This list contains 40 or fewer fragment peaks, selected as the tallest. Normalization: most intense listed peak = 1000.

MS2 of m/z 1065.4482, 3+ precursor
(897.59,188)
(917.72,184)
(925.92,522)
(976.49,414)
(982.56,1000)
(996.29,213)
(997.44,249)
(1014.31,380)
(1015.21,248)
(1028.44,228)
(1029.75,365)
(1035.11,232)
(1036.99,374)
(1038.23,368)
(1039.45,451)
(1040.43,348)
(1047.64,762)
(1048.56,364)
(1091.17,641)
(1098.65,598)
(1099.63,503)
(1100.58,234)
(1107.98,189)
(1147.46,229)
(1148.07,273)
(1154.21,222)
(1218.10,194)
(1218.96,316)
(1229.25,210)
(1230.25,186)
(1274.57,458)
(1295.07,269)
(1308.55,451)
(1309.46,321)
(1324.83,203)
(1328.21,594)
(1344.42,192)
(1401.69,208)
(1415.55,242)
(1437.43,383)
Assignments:
y15++	897.59
y16++	925.92
y17++	976.49
b8-H2O	996.29
b8-NH3	997.44
b8	1014.31
b8 isotope	1015.21
y19++	1091.17
y20++	1147.46
y21++ or b21-H2O++	1229.25
y11	1308.55
y11 isotope	1309.46
y23++	1328.21
b11	1344.42
y24++ or b12	1401.69
y12	1437.43
Call: YDNFPTYITQTGWGIEDEDDNLDDDSR (90%)
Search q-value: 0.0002
Source protein: Beta-glucosidase (KP509_24G003600, A0A8T2RU61)
Location: 436-462
Taxon: Ceratopteris richardii
Observed mass: 3193.323 Da
Residues the ladder does not order: Y1-F4, P5-Y7, T9-Q10, W13-I15, D17-R27

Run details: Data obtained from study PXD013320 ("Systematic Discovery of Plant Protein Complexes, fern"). The sample is from Ceratopteris richardii. For digestion, trypsin was used. Spectra were acquired on Orbitrap Fusion. MS2 resolution: low (0.5 m/z tolerance).